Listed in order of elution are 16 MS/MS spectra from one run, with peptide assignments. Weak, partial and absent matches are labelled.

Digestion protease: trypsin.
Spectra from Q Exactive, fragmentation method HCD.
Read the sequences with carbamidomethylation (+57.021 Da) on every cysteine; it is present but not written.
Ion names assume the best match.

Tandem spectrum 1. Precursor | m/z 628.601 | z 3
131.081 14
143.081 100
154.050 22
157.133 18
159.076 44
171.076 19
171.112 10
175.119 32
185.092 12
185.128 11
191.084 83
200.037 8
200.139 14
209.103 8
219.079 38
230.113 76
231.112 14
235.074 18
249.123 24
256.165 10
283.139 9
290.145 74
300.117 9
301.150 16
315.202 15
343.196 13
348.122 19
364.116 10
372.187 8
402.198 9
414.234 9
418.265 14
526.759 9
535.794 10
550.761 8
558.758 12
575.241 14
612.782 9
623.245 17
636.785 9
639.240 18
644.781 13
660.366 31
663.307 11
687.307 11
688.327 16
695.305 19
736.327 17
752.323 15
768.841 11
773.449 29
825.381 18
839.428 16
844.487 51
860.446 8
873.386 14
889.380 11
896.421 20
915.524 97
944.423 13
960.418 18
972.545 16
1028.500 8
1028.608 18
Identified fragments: a2+ = 191.084; y2+ = 290.145; b2+ = 219.079; y1+ = 175.119; y8-CH4SO+ = 896.421; b3+ = 348.122; y13++ = 695.305; y7-CH4SO+ = 825.381; y8+ = 960.418; y5+ = 639.240; y6-CH4SO+ = 688.327; y6+ = 752.323; y5-CH4SO+ = 575.241; y12++ = 644.781; y10++ = 558.758; y7+ = 889.380; y14++ = 768.841; y13-CH4SO++ = 663.307; y10-CH4SO++ = 526.759; y12-CH4SO++ = 612.782
Putative peptide: SMEFTGDGVAHLSM(ox)DDR
Est. probability: 98%
Alternative assignments: none
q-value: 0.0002
Order not fixed by the main ion series: S1-M2, G6-D7, G8-V9, S13-D15

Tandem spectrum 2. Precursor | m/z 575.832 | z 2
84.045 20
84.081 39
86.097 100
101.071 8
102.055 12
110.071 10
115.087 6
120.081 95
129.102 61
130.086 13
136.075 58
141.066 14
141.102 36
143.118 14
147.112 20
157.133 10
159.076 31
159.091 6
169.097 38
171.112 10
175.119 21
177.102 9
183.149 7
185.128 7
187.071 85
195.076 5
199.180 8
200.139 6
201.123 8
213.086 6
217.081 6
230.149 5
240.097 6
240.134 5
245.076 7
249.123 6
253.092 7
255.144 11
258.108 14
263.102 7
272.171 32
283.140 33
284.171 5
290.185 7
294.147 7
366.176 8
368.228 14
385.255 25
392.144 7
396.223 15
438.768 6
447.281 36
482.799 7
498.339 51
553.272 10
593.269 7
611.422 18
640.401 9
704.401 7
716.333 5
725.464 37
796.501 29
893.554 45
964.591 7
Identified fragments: imm. L/I = 86.097; b2+ = 187.071; y4+ = 498.339; y8+ = 893.554; int. AP = 169.097; y6+ = 725.464; y8++ = 447.281; int. AP-CO = 141.102; int. PAN = 283.140; y2+ = 272.171; a2+ = 159.076; y7+ = 796.501; y3+ = 385.255; y1+ = 175.119; imm. E-H2O = 84.045; y5+ = 611.422; int. PANI = 396.223; y3-NH3+ = 368.228; b3+ = 258.108; imm. E = 102.055; y2-NH3+ = 255.144; y9++ = 482.799; y9+ = 964.591; b3-H2O+ = 240.097; y8-NH3++ = 438.768; int. APA = 240.134
Putative peptide: GEAPANIILPR
Est. probability: 99%
Alternative assignments: none
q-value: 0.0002
Order not fixed by the main ion series: G1-E2

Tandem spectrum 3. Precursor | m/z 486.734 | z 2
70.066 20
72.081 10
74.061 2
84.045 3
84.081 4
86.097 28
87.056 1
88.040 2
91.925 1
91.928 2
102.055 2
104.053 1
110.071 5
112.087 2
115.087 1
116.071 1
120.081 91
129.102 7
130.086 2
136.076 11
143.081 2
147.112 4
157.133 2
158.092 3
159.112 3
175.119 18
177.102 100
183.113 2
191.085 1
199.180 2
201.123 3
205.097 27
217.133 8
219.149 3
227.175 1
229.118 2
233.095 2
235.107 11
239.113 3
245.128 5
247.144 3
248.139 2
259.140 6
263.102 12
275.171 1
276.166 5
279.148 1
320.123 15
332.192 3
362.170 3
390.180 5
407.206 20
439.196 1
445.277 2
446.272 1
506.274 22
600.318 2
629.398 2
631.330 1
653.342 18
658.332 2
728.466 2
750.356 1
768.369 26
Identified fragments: a2+ = 177.102; imm. F = 120.081; imm. L/I = 86.097; b2+ = 205.097; y6+ = 768.369; y5+ = 653.342; b3+ = 320.123; imm. Y = 136.076; y1-H2O+ = 129.102; y1+ = 147.112; imm. K-NH3 = 84.081; imm. E-H2O = 84.045; y1-NH3+ = 130.086; imm. D = 88.040; imm. T = 74.061; imm. E = 102.055
Putative peptide: FGDTYLEK
Est. probability: 55%
Alternative assignments: none

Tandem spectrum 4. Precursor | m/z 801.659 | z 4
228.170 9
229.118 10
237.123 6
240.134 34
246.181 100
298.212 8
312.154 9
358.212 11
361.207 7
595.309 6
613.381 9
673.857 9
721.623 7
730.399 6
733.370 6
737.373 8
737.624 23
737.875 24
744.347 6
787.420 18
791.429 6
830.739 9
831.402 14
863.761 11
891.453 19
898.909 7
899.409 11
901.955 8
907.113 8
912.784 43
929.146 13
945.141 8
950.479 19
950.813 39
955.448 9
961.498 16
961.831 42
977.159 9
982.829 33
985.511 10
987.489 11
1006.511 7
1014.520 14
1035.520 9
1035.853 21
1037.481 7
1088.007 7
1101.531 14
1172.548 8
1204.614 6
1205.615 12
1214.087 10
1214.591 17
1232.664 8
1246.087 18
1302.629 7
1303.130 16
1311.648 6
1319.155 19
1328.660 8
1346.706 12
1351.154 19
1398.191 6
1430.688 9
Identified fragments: y2+ = 246.181; y24+++ = 912.784; y25+++ isotope = 950.813; b3-H2O+ = 240.134; y26+++ = 982.829; y26++++ 2nd isotope = 737.875; y26++++ isotope = 737.624; y28+++ isotope = 1035.853; y25+++ = 950.479; y14++ = 787.420; y12+ = 1346.706; y23+++ = 863.761; int. PLF = 358.212; y2-H2O+ = 228.170; int. PLFVR = 613.381; y12++ = 673.857; y28+++ = 1035.520; y22+++ = 830.739; y26++++ = 737.373; y16++ = 901.955; y11+ = 1232.664; y27+++ = 1006.511; y3+ = 361.207; y7+ = 791.429; y13++ = 730.399; y5+ = 595.309
Putative peptide: VSAPLFVRPETGM(ox)NDNLNGVERPVSFDVK
Est. probability: 99%
Alternative assignments: none
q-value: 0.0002
Order not fixed by the main ion series: R8-M13, N14-D15, G19-R22, P23-V24, S25-F26, V28-K29

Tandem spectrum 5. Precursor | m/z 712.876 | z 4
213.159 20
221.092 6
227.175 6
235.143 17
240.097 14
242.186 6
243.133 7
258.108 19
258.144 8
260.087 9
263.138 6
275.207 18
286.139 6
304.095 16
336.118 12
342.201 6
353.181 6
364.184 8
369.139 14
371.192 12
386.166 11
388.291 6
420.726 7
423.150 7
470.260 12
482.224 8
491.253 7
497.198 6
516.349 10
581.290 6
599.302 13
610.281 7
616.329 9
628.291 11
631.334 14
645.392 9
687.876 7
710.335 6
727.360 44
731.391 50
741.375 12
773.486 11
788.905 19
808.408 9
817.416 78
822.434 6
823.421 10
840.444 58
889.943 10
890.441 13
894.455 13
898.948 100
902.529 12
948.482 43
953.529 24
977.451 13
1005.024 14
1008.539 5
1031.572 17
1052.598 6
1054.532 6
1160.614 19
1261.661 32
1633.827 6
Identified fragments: y15++ = 898.948; y14++ = 817.416; b7+ = 840.444; y12++ = 731.391; b6+ = 727.360; y16++ = 948.482; y10+ = 1261.661; b8+ = 953.529; b2+ = 213.159; y13++ = 788.905; int. EQ = 258.108; y9+ = 1160.614; y2+ = 275.207; int. VY-CO = 235.143; y8+ = 1031.572; int. EQ-H2O = 240.097; y10++ = 631.334; y17++ = 1005.024; y15-NH3++ = 890.441; b5+ = 599.302; int. YGD = 336.118; b4+ = 470.260; y7+ = 902.529; int. LEQ = 371.192; int. QEQ = 386.166; y6+ = 773.486; b7-NH3+ = 823.421; y4+ = 516.349; y15-H2O++ = 889.943; y5+ = 645.392; y14-H2O++ = 808.408; int. GDS = 260.087; int. EK = 258.144; y11++ = 687.876; int. YGDS = 423.150; int. LE = 243.133; y3+ = 388.291; b6-NH3+ = 710.335; b9+ = 1052.598; int. LEQ-H2O = 353.181; int. YG = 221.092; b7-H2O+ = 822.434; b5-H2O+ = 581.290; int. LK = 242.186; b3+ = 342.201; int. VY = 263.138; int. LL = 227.175; y14+ = 1633.827
Putative peptide: VLEQEQLLVYGDSLTEEEKEQLKK
Est. probability: 99%
Alternative assignments: none
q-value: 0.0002
Order not fixed by the main ion series: V1-L2

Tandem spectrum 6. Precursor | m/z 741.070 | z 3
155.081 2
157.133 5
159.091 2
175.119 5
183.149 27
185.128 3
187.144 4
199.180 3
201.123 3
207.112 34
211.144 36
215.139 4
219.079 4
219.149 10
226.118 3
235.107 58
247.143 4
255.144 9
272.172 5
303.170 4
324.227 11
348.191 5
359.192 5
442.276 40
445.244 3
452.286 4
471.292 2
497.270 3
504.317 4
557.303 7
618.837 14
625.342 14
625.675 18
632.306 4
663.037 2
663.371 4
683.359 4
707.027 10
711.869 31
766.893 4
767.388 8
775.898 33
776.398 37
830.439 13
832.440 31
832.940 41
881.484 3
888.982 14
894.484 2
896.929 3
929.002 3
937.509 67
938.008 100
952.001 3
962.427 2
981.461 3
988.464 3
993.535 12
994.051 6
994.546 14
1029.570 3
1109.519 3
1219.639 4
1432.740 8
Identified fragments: y17++ isotope = 938.008; y17++ = 937.509; b2+ = 235.107; y15++ isotope = 832.940; y4+ = 442.276; y14++ isotope = 776.398; int. LP = 211.144; a2+ = 207.112; y14++ = 775.898; y15++ = 832.440; y13++ = 711.869; int. LP-CO = 183.149; y17+++ isotope = 625.675; y17+++ = 625.342; y9+ isotope = 994.546; y16++ = 888.982; y11++ = 618.837; y9+ = 993.535; int. LPL = 324.227; y2-NH3+ = 255.144; y14-NH3++ = 767.388; y5+ = 557.303; y18++ = 994.051; y1+ = 175.119; b3+ = 348.191; y2+ = 272.172; int. AL-CO = 157.133; int. PLIQ = 452.286; y14-H2O++ = 766.893; y18+++ isotope = 663.371; y12++ = 683.359; y11-NH3+ = 1219.639; b4+ = 445.244; y17-NH3++ = 929.002; y19++ = 1029.570; int. AL = 185.128; y9++ = 497.270; y18+++ = 663.037
Putative peptide: YALPLIQGESRPPIEDGLPR
Est. probability: 99%
Alternative assignments: none
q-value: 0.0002
Order not fixed by the main ion series: S10-R11, P12-E15, G17-L18

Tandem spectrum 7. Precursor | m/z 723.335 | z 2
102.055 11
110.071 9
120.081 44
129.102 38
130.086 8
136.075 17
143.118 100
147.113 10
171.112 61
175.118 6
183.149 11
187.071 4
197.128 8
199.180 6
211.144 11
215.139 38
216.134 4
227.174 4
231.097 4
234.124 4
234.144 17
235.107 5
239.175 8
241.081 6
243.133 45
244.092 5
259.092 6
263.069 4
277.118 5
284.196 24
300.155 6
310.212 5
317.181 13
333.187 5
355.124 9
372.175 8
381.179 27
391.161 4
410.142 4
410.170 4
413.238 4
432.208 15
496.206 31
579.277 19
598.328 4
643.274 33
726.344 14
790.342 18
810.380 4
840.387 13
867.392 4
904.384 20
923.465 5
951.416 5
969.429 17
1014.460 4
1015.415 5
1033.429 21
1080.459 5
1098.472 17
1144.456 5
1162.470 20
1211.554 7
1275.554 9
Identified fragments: a2+ = 143.118; b2+ = 171.112; int. LE = 243.133; imm. F = 120.081; int. LE-CO = 215.139; y1-H2O+ = 129.102; y5+ = 643.274; y4+ = 496.206; y3+ = 381.179; b3+ = 284.196; y8+ = 1033.429; y9+ = 1162.470; y7+ = 904.384; y5-CH4SO+ = 579.277; y6+ = 790.342; y8-CH4SO+ = 969.429; y9-CH4SO+ = 1098.472; y2+ = 234.144; y4-CH4SO+ = 432.208; y6-CH4SO+ = 726.344; y7-CH4SO+ = 840.387; y3-CH4SO+ = 317.181; imm. E = 102.055; y1+ = 147.113; y10+ = 1275.554; y1-NH3+ = 130.086; int. LEE = 372.175; y10-CH4SO+ = 1211.554; int. EE-H2O = 241.081; int. IL-CO = 199.180; int. EE = 259.092; int. EN = 244.092; y8-H2O+ = 1015.415; y9-H2O+ = 1144.456; b4+ = 413.238; y2-H2O+ = 216.134; int. EE-CO = 231.097; int. FFD = 410.170; int. DM(ox) = 263.069; int. IL = 227.174; int. ENF = 391.161
Putative peptide: GILEENFFDM(ox)SK
Est. probability: 99%
Alternative assignments: none
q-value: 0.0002
Order not fixed by the main ion series: G1-I2

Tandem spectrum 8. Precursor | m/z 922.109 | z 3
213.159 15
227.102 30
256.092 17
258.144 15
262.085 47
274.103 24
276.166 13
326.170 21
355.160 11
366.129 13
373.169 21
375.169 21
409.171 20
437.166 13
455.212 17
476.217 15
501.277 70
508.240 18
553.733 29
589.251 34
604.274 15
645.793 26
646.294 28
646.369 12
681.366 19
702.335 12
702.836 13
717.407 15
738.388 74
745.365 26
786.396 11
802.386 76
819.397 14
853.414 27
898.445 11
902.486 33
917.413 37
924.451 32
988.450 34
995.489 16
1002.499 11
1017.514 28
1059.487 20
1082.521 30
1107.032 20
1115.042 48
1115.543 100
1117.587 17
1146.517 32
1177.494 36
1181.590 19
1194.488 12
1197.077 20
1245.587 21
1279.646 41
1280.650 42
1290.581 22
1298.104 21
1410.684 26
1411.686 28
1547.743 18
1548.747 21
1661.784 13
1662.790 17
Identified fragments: y19++ isotope = 1115.543; y19++ = 1115.042; y11+ isotope = 1280.650; y11+ = 1279.646; y8+ = 902.486; y9+ = 1017.514; y12+ isotope = 1411.686; y12+ = 1410.684; y13+ isotope = 1548.747; b4+ = 373.169; y13+ = 1547.743; y14+ isotope = 1662.790; y6+ = 717.407; b3+ = 258.144; y14+ = 1661.784; y5+ = 646.369; b4-H2O+ = 355.160
Putative peptide: VASDYPEVELNHMYVDNAAMQLVR
Est. probability: 90%
Alternative assignments: none
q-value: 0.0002
Order not fixed by the main ion series: V1-S3, P6-L10, Y14-V15, N17-A18, M20-R24

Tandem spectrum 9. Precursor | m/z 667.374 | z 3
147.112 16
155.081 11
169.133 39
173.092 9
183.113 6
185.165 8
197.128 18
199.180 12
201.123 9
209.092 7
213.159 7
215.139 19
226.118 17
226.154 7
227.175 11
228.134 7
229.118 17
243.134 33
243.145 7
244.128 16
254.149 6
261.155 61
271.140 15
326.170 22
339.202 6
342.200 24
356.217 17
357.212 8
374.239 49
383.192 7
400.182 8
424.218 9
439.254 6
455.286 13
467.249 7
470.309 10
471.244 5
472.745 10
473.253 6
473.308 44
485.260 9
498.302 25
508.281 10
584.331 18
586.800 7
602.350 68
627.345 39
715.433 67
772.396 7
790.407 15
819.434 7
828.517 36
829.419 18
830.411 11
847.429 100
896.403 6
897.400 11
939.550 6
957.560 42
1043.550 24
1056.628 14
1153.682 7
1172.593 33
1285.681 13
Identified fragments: b8+ = 847.429; y5+ = 602.350; y6+ = 715.433; y2+ = 261.155; y3+ = 374.239; y4+ = 473.308; y8+ = 957.560; int. PV-CO = 169.133; b6+ = 627.345; y7+ = 828.517; int. EL = 243.134; b11+ = 1172.593; b5+ = 498.302; int. VEL = 342.200; b10+ = 1043.550; int. PVE = 326.170; int. EL-CO = 215.139; int. PV = 197.128; b8-H2O+ = 829.419; int. ELI = 356.217; int. VE = 229.118; y2-NH3+ = 244.128; y1+ = 147.112; int. VNG = 271.140; b7+ = 790.407; y9+ = 1056.628; int. VELI = 455.286; b12+ = 1285.681; int. LI-CO = 199.180; int. LI = 227.175; int. GP = 155.081; b9++ = 472.745; a5+ = 470.309; b8++ = 424.218; int. ELIE = 485.260; int. VE-CO = 201.123; int. NGVE = 400.182; int. VL-CO = 185.165; y3-NH3+ = 357.212; a8+ = 819.434; int. VL = 213.159; int. LN = 228.134; y10+ = 1153.682; int. GPVE = 383.192; y2-H2O+ = 243.145; b11++ = 586.800; b7-H2O+ = 772.396; y8-H2O+ = 939.550; int. GPV = 254.149; int. PVEL = 439.254
Putative peptide: KVNGVEYGPVELIEVLNK
Est. probability: 99%
Alternative assignments: none
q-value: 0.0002
Order not fixed by the main ion series: K1-V5

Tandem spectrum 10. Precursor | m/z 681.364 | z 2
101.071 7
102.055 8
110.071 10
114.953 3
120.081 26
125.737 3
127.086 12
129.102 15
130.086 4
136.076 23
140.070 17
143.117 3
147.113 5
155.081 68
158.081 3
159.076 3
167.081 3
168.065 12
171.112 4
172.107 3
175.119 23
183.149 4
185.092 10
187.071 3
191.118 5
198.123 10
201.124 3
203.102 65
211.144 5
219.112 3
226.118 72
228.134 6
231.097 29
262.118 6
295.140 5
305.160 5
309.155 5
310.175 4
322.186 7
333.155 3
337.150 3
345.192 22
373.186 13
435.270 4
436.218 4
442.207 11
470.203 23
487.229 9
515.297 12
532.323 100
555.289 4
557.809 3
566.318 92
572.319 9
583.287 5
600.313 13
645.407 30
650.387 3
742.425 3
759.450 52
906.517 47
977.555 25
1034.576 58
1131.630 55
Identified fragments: y4+ = 532.323; y10++ = 566.318; int. PGA = 226.118; int. PG = 155.081; a2+ = 203.102; y9+ = 1034.576; y10+ = 1131.630; y6+ = 759.450; y7+ = 906.517; y5+ = 645.407; b2+ = 231.097; imm. F = 120.081; y8+ = 977.555; y1+ = 175.119; int. PGAFNL = 600.313; int. PGAF = 373.186; y4-NH3+ = 515.297; int. PG-CO = 127.086; int. PGAFN = 487.229; imm. E = 102.055; y2+ = 322.186; int. FN = 262.118; int. NL = 228.134; y2-NH3+ = 305.160; int. LP = 211.144; int. AF-CO = 191.118; y3+ = 435.270; int. LP-CO = 183.149; y6-NH3+ = 742.425; y10-NH3++ = 557.809; int. AF = 219.112; int. AFN = 333.155
Putative peptide: TEPGAFNLPLFR
Est. probability: 99%
Alternative assignments: none
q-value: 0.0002
Order not fixed by the main ion series: T1-E2

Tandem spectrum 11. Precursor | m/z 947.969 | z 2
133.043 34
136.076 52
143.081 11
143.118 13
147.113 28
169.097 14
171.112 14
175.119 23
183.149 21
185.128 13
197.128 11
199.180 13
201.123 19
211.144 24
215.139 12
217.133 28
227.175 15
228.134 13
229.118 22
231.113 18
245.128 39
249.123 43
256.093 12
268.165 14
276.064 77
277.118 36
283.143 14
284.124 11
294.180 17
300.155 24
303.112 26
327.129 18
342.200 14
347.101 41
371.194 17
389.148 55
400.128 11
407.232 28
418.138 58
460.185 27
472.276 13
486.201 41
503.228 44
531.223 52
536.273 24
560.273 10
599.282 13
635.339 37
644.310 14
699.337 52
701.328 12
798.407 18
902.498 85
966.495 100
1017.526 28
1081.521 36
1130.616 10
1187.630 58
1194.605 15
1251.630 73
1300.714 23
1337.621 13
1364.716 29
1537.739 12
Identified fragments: y8+ = 966.495; y8-CH4SO+ = 902.498; y11+ = 1251.630; y11-CH4SO+ = 1187.630; b4+ = 418.138; int. CDL = 389.148; y5+ = 699.337; b5+ = 531.223; imm. Y = 136.076; a5+ = 503.228; int. ACD = 347.101; y5-CH4SO+ = 635.339; y9+ = 1081.521; imm. C(cam) = 133.043; y12+ = 1364.716; y1+ = 147.113; y9-CH4SO+ = 1017.526; y3+ = 407.232; int. ACDL = 460.185; b3+ = 303.112; y4+ = 536.273; y12-CH4SO+ = 1300.714; y6+ = 798.407; y10+ = 1194.605; b6+ = 644.310; int. DLL = 342.200; int. PAV = 268.165; y4-CH4SO+ = 472.276; b7+ = 701.328; int. DPA = 284.124; b4-H2O+ = 400.128; b2+ = 143.081; int. PAVYE = 560.273
Putative peptide: AACDLLGLDPAVYEM(ox)LK
Est. probability: 99%
Alternative assignments: none
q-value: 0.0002
Order not fixed by the main ion series: P10-A11, M15-L16

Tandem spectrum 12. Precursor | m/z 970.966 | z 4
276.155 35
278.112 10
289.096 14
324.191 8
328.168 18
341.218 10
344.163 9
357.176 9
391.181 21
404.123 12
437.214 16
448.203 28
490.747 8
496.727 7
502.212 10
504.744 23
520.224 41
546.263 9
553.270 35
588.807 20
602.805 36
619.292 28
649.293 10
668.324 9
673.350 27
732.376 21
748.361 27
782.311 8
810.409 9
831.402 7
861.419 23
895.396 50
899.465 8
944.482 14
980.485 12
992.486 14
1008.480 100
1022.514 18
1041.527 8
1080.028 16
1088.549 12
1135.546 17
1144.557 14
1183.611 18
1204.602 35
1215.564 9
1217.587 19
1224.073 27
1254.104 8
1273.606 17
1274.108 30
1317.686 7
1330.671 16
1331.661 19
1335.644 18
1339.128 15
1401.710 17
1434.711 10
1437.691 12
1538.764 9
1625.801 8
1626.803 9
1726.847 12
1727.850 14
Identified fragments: b9+ = 1008.480; b8+ = 895.396; y4+ = 520.224; b11++ = 602.805; b11+ = 1204.602; b10++ = 553.270; y2+ = 276.155; y22++ isotope = 1274.108; y5+ = 619.292; b8++ = 448.203; b7+ = 748.361; y21++ = 1224.073; b9++ = 504.744; y7+ = 861.419; y3+ = 391.181; y6+ = 732.376; y10+ = 1217.587; b12+ = 1335.644; y18++ = 1022.514; int. PVM = 328.168; y20-NH3++ = 1135.546; y22++ = 1273.606; y12+ = 1401.710; b4+ = 437.214; y19++ = 1080.028; y11+ = 1330.671; y23++ = 1339.128; y15+ isotope = 1727.850; int. CQ = 289.096; b9-CH4SO+ = 944.482; y15+ = 1726.847; y9+ = 1088.549; int. CQD = 404.123; a9+ = 980.485; b13+ = 1434.711; y4-H2O+ = 502.212; b6+ = 649.293; int. IEN = 357.176; y14+ isotope = 1626.803; y21-NH3++ = 1215.564; y13+ = 1538.764; b12++ = 668.324; y14+ = 1625.801; b8-CH4SO+ = 831.402
Putative peptide: IGEHPDVM(ox)LPVMVCQDGFITSHAIENIELVEDEK
Est. probability: 99%
Alternative assignments: none
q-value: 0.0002
Order not fixed by the main ion series: I1-H4, P5-D6, C14-Q15, G17-I19, N26-I27, E33-K34

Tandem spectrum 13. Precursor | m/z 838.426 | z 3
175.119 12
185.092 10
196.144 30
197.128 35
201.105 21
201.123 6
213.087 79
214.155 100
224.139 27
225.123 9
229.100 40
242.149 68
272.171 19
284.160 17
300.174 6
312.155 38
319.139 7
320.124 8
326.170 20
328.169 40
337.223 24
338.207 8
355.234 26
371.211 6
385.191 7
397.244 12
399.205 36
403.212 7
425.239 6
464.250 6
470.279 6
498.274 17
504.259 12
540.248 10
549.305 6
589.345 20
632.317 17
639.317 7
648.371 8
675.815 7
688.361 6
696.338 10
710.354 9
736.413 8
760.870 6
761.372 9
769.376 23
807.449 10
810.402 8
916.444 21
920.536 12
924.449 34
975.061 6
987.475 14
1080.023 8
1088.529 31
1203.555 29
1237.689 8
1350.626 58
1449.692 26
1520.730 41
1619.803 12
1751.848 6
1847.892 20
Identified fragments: a2+ = 214.155; int. PD = 213.087; b2+ = 242.149; y11+ = 1350.626; y13+ = 1520.730; int. VPM = 328.169; int. PM = 229.100; int. PDV = 312.155; int. PMVA = 399.205; int. VP = 197.128; y16++ = 924.449; y9+ = 1088.529; y10+ = 1203.555; b2-H2O+ = 224.139; y12+ = 1449.692; b3+ = 355.234; b3-H2O+ = 337.223; y6+ = 769.376; int. PM-CO = 201.105; y7+ = 916.444; int. LPD = 326.170; y16+ = 1847.892; y2+ = 272.171; int. PMVAV = 498.274; y5+ = 632.317; y8+ = 987.475; y14+ = 1619.803; y4+ = 504.259; y1+ = 175.119; int. PD-CO = 185.092; int. PDVPM = 540.248; y13++ isotope = 761.372; b2-NH3+ = 225.123; b3-NH3+ = 338.207; y14++ = 810.402; b6-H2O+ = 648.371; y19++ = 1080.023; y3+ = 403.212; int. PDVPMV = 639.317; y11++ = 675.815; y6++ = 385.191; int. LPDV = 425.239; y13++ = 760.870; b5-H2O+ = 549.305
Putative peptide: QILPDVPMVAVFDTAFHQTMPR
Est. probability: 99%
Alternative assignments: none
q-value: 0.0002
Order not fixed by the main ion series: Q1-I2, P4-V6, P7-M8

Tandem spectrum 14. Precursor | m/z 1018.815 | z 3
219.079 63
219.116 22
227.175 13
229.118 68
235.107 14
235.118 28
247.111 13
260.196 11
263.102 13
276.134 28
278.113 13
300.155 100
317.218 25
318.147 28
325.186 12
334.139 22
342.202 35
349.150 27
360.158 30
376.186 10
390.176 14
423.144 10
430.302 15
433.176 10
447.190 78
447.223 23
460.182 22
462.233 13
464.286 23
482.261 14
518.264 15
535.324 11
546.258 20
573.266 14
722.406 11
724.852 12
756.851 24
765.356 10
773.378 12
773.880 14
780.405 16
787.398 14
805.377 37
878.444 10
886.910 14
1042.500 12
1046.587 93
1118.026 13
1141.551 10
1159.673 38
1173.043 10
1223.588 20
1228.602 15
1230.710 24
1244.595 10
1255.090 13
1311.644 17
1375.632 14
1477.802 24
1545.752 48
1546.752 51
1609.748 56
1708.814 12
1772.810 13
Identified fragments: b3+ = 300.155; b4+ = 447.190; b2+ = 229.118; y14+ = 1609.748; y14-CH4SO+ isotope = 1546.752; y14-CH4SO+ = 1545.752; y14++ = 805.377; int. AM(ox)V = 318.147; int. AFG = 276.134; int. NYA = 349.150; y3+ = 317.218; y13++ = 756.851; y4+ = 464.286; b5+ = 546.258; y12-CH4SO+ = 1311.644; y7+ = 780.405; a5+ = 518.264; y11+ = 1228.602; y15++ = 886.910; int. FQN = 390.176; y14-CH4SO++ isotope = 773.880; y12+ = 1375.632; b5-CH4SO+ = 482.261; int. NYAL = 462.233; y21++ = 1255.090; y15+ = 1772.810; y13-CH4SO++ = 724.852; y9+ = 1042.500; y14-CH4SO++ = 773.378; y15-CH4SO+ = 1708.814; y5+ = 535.324; y2+ = 260.196; y20-NH3++ = 1173.043
Putative peptide: DIAM(ox)VFQNYALYPHM(ox)SVFDNMAFGLK
Est. probability: 99%
Alternative assignments: none
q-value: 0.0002
Order not fixed by the main ion series: D1-I2, F6-L11, S16-V17, F18-D19, N20-M21, L25-K26

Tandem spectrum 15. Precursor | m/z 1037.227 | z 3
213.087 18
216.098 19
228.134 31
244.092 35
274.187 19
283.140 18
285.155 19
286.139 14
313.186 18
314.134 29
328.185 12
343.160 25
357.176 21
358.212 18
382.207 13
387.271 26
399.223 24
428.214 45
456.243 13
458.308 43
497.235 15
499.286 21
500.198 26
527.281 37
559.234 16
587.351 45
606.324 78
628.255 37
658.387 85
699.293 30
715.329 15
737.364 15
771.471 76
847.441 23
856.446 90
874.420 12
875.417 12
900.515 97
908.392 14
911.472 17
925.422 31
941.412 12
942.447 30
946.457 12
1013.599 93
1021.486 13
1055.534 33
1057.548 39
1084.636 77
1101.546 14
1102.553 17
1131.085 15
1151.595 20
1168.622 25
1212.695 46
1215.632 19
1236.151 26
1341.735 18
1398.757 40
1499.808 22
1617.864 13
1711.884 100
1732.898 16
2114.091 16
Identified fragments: y6+ = 606.324; b4+ = 428.214; b5+ = 527.281; a5+ = 499.286; y25++ = 1341.735; b3+ = 313.186; y10+ isotope = 1102.553; y7+ = 737.364; y10+ = 1101.546; b16-H2O+ = 1617.864; y8+ isotope = 875.417; y8+ = 874.420
Putative peptide: ALQDVLPLFPANVDAAFLIVQHMPGGFTK
Est. probability: 90%
Alternative assignments: none
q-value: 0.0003
Order not fixed by the main ion series: A1-Q3, L6-I19, V20-Q21, P24-K29

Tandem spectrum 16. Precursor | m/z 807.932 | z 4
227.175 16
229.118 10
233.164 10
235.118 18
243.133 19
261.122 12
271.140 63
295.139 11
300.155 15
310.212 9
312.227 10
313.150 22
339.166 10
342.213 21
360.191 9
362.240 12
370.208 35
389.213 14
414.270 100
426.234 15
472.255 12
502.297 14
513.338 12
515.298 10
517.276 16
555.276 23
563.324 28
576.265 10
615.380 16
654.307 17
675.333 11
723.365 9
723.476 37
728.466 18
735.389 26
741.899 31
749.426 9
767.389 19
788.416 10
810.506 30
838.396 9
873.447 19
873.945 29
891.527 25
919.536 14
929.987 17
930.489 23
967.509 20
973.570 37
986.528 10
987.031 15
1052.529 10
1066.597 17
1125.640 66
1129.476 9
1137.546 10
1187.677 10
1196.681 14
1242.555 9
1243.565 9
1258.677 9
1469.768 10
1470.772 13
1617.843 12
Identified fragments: y9+ = 1125.640; b3+ = 271.140; b4+ = 370.208; y15++ isotope = 873.945; y9++ = 563.324; y13++ = 735.389; y7+ = 891.527; y16++ isotope = 930.489; int. PSQIE = 555.276; int. PSQ = 313.150; a4+ = 342.213; y15++ = 873.447; y6+ = 728.466; y16++ = 929.987; y5+ = 615.380; b5+ = 517.276; int. PSQI = 426.234; y17++ isotope = 987.031; y4+ = 502.297; y3+ = 389.213; y10+ = 1196.681; y26-H2O++ = 1470.772; int. PSQ-H2O = 295.139; y17++ = 986.528; y13+ = 1469.768
Putative peptide: GVNVFPSQIESVLLEFGDTAPHYLLIVDR
Est. probability: 99%
Alternative assignments: none
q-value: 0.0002
Order not fixed by the main ion series: G1-N3, P6-V12, E15-F16, G17-T19, P21-H22, V27-R29